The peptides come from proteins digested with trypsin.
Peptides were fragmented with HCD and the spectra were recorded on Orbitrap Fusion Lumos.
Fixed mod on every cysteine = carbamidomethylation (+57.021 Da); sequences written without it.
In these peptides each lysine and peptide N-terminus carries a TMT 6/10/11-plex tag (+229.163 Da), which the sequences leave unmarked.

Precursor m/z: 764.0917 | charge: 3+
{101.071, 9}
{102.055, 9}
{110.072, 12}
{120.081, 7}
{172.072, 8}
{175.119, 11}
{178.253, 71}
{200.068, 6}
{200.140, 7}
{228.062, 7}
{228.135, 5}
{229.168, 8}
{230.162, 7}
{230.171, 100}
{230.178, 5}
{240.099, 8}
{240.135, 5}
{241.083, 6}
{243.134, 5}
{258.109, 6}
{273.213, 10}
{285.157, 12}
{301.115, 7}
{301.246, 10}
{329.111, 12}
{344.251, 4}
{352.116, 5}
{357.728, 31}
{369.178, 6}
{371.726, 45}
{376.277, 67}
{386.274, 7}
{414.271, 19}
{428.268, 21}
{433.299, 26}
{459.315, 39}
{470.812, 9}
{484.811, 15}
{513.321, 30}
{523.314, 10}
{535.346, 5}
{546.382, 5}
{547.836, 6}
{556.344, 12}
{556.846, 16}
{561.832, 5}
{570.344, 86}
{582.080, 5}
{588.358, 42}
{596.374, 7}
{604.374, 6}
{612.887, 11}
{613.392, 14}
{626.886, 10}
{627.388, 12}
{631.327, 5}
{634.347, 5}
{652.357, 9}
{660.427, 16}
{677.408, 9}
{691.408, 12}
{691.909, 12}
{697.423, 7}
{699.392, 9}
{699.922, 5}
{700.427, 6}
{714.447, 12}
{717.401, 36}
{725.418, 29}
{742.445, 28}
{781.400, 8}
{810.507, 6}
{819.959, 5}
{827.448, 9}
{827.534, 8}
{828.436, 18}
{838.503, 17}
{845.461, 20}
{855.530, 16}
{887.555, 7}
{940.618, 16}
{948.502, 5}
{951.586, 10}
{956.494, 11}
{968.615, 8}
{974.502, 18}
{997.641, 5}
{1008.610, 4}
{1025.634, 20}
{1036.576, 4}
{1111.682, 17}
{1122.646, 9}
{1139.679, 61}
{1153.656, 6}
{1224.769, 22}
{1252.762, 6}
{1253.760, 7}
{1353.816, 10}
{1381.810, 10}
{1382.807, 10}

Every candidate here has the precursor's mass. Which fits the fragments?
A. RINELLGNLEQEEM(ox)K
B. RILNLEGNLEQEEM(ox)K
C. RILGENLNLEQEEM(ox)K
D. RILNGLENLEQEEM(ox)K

A

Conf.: 0.99
Interpreted peaks: 101.07: immonium Q; 102.06: immonium E; 230.17: whole tag; 285.16: int. LGN; 371.73: b4++; 376.28: y1+; 386.27: b1+; 428.27: b5++; 459.32: y2-CH4SO+; 484.81: b6++; 513.32: b7++; 523.31: y2+; 561.83: b8-NH3++; 570.34: b8++; 588.36: y3-CH4SO+; 596.37: b3-NH3+; 626.89: b9++; 627.39: b9++ M+1; 634.35: y3-H2O+; 652.36: y3+; 691.41: b10++; 691.91: b10++ M+1; 714.45: a4+; 717.40: y4-CH4SO+; 725.42: b4-NH3+; 742.45: b4+; 781.40: y4+; 819.96: b12++; 827.53: a5+; 838.50: b5-NH3+; 845.46: y5-CH4SO+; 855.53: b5+; 940.62: a6+; 951.59: b6-NH3+; 968.62: b6+; 974.50: y6-CH4SO+; 997.64: a7+; 1008.61: b7-NH3+; 1025.63: b7+; 1111.68: a8+; 1122.65: b8-NH3+; 1139.68: b8+; 1224.77: a9+; 1252.76: b9+; 1253.76: b9+ M+1; 1353.82: a10+; 1381.81: b10+; 1382.81: b10+ M+1